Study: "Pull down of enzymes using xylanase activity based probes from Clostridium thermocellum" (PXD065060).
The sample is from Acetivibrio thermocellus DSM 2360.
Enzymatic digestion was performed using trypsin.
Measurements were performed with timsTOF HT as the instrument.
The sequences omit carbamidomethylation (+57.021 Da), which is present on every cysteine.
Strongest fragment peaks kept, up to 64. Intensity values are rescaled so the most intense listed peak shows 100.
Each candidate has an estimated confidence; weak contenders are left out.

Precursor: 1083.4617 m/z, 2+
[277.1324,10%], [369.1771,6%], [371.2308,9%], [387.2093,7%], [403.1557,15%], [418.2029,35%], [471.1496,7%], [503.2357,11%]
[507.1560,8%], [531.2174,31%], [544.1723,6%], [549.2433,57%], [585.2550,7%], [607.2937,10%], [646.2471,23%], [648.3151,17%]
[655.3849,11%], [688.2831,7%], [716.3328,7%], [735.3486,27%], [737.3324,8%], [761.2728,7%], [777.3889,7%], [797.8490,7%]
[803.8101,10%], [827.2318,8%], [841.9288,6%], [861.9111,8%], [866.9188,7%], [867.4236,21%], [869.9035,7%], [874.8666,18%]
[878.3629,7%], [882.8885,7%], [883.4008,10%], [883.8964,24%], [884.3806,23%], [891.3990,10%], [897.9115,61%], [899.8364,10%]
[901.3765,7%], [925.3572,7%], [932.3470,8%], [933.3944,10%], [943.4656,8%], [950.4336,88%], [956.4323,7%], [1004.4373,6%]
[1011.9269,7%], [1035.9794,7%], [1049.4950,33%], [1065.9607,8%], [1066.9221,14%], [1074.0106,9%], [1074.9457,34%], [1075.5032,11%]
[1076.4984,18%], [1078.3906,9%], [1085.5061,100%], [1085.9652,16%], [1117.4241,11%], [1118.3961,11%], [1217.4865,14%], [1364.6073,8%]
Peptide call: [Delta:H(2)C(2)]-DNFQDNGNWVSQSVMDQR (90%)
PTMs: an acetaldehyde adduct on the N-terminus | Calculated monoisotopic mass: 2164.9232 Da | Share of listed intensity explained: 38% | Protein match: Beta-xylanase (Cthe_0912, A3DDW7) | Residues: 291-308 | Organism: Acetivibrio thermocellus | Stretches of unproven order: D1-F3, N6-W9, S11-Q12, D16-R18
What each peak is: 950.4336 is y8 | 549.2433 is y4 | 418.2029 is y3 | 1074.9457 is p-NH3++ | 1049.4950 is y9 | 531.2174 is b4 | 735.3486 is y6 | 646.2471 is b5 | 648.3151 is y5 | 403.1557 is b3 | 1117.4241 is b9 | 933.3944 is y8-NH3 | 1004.4373 is y17-NH3++